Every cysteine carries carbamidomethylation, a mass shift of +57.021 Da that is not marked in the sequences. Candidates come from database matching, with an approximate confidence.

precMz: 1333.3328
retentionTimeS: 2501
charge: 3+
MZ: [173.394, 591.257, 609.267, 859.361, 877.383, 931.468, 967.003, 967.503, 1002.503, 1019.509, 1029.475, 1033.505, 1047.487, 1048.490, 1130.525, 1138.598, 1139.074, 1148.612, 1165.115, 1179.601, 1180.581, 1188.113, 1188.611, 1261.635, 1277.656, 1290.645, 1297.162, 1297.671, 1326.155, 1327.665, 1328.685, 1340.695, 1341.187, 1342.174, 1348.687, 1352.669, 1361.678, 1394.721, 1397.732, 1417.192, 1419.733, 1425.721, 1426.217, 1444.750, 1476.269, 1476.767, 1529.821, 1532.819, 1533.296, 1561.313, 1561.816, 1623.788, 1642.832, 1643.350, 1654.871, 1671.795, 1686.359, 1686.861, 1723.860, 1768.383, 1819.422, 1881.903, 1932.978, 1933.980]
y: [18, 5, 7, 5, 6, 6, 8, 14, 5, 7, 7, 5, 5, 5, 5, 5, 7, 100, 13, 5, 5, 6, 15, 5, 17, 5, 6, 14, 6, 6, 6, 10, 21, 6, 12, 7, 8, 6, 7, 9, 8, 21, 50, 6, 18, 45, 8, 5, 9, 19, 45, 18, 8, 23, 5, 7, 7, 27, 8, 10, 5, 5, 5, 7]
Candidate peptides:
* FAGSTYSYGITGLSGAHPLNAPIVGM(+15.99)AAEPGGTGYWLVAK [90%]
Theoretical neutral mass: 3996.9720 Da | Error: +1.1 ppm | Explained intensity: 75% | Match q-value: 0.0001 | Protein: SCP domain-containing protein (FEAC_26540, A0A0D8FR53) | Protein positions: 135-174 | Neutral mass: 3996.977 Da
Annotated peaks: y11+ at 1148.612, y12+ at 1277.656, y13+ at 1348.687, y14+ at 1419.733, y16+ at 1623.788, y19+ at 1932.978, y19++ at 967.003, y20++ at 1002.503, y26++ at 1297.162, y27++ at 1340.695, y29++ at 1425.721, y30++ at 1476.269, y31++ at 1532.819, y32++ at 1561.313, y33++ at 1642.832, y34++ at 1686.359, b8+ at 877.383, b10+ at 1047.487, b21++ at 1033.505, b24++ at 1188.113, b6-H2O+ at 609.267, b8-H2O+ at 859.361, b10-H2O+ at 1029.475, b11-H2O+ at 1130.525, b24-NH3++ at 1179.601, b28-NH3++ at 1352.669, b29-NH3++ at 1417.192, b38-H2O++ at 1881.903, parent-NH3+++ at 1327.665, y19++ 13C at 967.503, b10+ 13C at 1048.490, b24++ 13C at 1188.611, y26++ 13C at 1297.671, y27++ 13C at 1341.187, y29++ 13C at 1426.217, y30++ 13C at 1476.767, y32++ 13C at 1561.816, y34++ 13C at 1686.861, y19+ 13C at 1933.980

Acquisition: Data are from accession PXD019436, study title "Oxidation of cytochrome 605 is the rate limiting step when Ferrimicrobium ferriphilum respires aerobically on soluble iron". Sample origin: Ferrimicrobium acidiphilum DSM 19497. Experimental condition: run type: fraction series; strain: DSM 19497; material: cells; fraction: basic reverse phase fraction 05. The proteins underwent trypsin digestion. Instrument = Orbitrap Fusion; fragmentation = HCD.